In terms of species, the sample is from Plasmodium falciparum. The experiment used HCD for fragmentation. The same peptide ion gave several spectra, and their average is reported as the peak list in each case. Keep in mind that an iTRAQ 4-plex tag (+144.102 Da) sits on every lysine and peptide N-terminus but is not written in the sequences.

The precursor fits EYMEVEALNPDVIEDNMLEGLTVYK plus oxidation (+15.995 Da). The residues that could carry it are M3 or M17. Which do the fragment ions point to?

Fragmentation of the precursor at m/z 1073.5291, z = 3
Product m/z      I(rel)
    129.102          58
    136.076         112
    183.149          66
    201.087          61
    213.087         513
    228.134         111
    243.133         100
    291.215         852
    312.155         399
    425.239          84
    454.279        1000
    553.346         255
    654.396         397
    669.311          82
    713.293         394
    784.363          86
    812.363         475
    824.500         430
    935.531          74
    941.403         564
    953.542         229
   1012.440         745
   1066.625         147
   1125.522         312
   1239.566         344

M3 bears the modification, and the peptide is EYM(+15.99)EVEALNPDVIEDNMLEGLTVYK. Judged by b5 at 812.363, b6 at 941.403 and b7 at 1012.440, the fit is to M3 and not to M17.

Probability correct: 0.99
Explained peaks:
291.215,y1
454.279,y2
553.346,y3
654.396,y4
824.500,y6
953.542,y7
1066.625,y8
713.293,b4
812.363,b5
941.403,b6
1012.440,b7
1125.522,b8
1239.566,b9
935.531,y7-H2O
784.363,a5
201.087,internal-EA
213.087,internal-PD
228.134,internal-LN
243.133,internal-IE
312.155,internal-PDV
425.239,internal-PDVI
669.311,internal-PDVIED
136.076,Imm-Y